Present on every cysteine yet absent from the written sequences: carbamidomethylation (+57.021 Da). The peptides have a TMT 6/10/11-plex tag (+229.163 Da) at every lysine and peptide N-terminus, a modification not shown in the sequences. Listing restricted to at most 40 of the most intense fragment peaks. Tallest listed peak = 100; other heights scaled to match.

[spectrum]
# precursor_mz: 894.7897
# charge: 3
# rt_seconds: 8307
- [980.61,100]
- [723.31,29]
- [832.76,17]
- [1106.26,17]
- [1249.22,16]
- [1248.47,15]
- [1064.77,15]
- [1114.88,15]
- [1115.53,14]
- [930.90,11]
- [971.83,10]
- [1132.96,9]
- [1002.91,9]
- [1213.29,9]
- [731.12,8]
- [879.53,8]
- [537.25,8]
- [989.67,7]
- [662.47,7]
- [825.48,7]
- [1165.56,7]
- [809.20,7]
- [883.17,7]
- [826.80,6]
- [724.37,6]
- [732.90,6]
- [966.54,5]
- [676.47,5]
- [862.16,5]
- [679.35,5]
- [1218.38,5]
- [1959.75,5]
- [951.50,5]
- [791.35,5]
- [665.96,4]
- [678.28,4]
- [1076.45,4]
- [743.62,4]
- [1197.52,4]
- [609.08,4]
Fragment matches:
y5 678.28
b4 662.47
b6 +EC 951.50
b12++ 832.76
b15++ +INI 1002.91
y9-NH3 or b17-H2O++ 1115.53
Likeliest peptide: MVTTECPQFVQNINIENLFR
Confidence in the match: strong, 90%
Elemental formula: C115[13C]4H189N30[15N]O35S2; Bonds covered: 4 of 19; Protein: Protein S100-A8 (S100a8, P27005); Location: 37-56

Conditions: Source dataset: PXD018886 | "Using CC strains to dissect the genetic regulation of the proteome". The material is from Mus musculus. Recorded for this sample: material: liver; strain: Collaborative Cross inbred strains (mixed); mixed: 10 Collaborative Cross mice of both sexes plus pooled reference channel. Digestion enzyme: trypsin. The measurements used Orbitrap Fusion Lumos as the mass spectrometer and CID for fragmentation. Fragments were measured at unit resolution, so match them within 0.5 m/z.